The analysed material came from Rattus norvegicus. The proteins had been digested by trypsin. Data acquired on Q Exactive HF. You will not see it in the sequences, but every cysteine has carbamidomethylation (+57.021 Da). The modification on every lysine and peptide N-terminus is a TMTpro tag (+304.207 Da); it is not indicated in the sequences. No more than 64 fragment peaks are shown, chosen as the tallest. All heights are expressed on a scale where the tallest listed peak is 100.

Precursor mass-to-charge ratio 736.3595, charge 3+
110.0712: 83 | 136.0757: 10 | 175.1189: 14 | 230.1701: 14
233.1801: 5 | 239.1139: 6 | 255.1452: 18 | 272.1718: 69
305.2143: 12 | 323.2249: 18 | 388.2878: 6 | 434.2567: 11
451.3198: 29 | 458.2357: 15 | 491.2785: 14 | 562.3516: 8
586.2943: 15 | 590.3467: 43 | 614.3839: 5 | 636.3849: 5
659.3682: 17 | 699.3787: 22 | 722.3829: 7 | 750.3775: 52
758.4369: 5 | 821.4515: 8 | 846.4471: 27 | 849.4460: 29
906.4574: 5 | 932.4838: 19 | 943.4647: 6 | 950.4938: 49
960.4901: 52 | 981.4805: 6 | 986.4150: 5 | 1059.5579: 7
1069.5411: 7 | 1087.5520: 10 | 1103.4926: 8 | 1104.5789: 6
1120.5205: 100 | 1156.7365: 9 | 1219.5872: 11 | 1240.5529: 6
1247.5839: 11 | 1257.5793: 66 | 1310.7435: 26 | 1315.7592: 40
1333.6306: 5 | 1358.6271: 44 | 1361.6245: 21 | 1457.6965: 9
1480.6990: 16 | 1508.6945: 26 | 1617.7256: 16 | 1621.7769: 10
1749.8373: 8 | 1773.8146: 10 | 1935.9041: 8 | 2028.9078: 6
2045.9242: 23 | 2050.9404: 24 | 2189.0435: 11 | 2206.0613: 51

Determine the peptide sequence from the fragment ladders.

Neutral mass 2206.057 Da (precursor m/z 736.3595, 3+).

y series, reading in from the C-terminus, initial value water plus a proton (19.018):
y1 175.1189: +156.1011 = R
y2 272.1718: +97.0529 = P
y 458.2357: +186.0639 = a mass that would fit W, or A + D, or E + G
y 586.2943: +128.0586 = Q
y 699.3787: +113.0844 = L/I
y 846.4471: +147.0684 = F
y 960.4901: +114.0430 = N
y 1120.5205: +160.0304 = C(+57.02)
y 1257.5793: +137.0588 = H
y 1358.6271: +101.0478 = T
y 1457.6965: +99.0694 = V
y 1617.7256: +160.0291 = C(+57.02)
y 1773.8146: +156.0890 = a mass that would fit R, or G + V
Last y ion to whole peptide (MH+): 433.25 = E with the terminal +304.21

b series read N-terminus first; origin at a proton (1.007):
b1 434.2567: +433.2494 = E with the terminal +304.21
b2 491.2785: +57.0218 = G
b3 590.3467: +99.0682 = V
b4 750.3775: +160.0308 = C(+57.02)
b5 849.4460: +99.0685 = V
b6 950.4938: +101.0478 = T
b7 1087.5520: +137.0582 = H
b8 1247.5839: +160.0319 = C(+57.02)
b9 1361.6245: +114.0406 = N
b10 1508.6945: +147.0700 = F
b11 1621.7769: +113.0824 = L/I
b12 1749.8373: +128.0604 = Q
b 1935.9041: +186.0668 = a mass that would fit W, or A + D, or E + G
From the last b ion to the whole peptide (MH+ - H2O): 253.15 = a mass that would fit P + R

So far the sequence reads EGVCVTHCNFLQ[gap 186.0668]PR, with masses in place of the unread parts. Mass does not tell L from I, so L stands for either.

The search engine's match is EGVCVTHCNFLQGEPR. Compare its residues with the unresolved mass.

The gap of 186.0668 is GE, calculated 186.064.
The whole peptide comes to 2206.058 Da, against 2206.057 measured.

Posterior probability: 99%
Marked peaks: 1120.5205 [y9] | 110.0712 [Imm-H] | 272.1718 [y2] | 1257.5793 [y10] | 750.3775 [b4] | 960.4901 [y8] | 950.4938 [b6] | 1358.6271 [y11] | 590.3467 [b3] | 849.4460 [b5] | 846.4471 [y7] | 1508.6945 [b10] | 699.3787 [y6] | 1361.6245 [b9] | 932.4838 [b6-18] | 255.1452 [y2-17] | 1480.6990 [a10] | 1617.7256 [y13] | 458.2357 [y4] | 586.2943 [y5] | 175.1189 [y1] | 491.2785 [b2] | 305.2143 [whole tag] | 434.2567 [b1] | 1219.5872 [a8] | 1247.5839 [b8] | 1621.7769 [b11] | 1087.5520 [b7] | 1773.8146 [y15] | 1457.6965 [y12] | 821.4515 [a5] | 1749.8373 [b12] | 562.3516 [a3] | 1935.9041 [b14] | 1103.4926 [y9-17] | 1069.5411 [b7-18] | 1059.5579 [a7] | 722.3829 [a4] | 239.1139 [int(TH)] | 943.4647 [y8-17] | 1240.5529 [y10-17] | 1333.6306 [a9]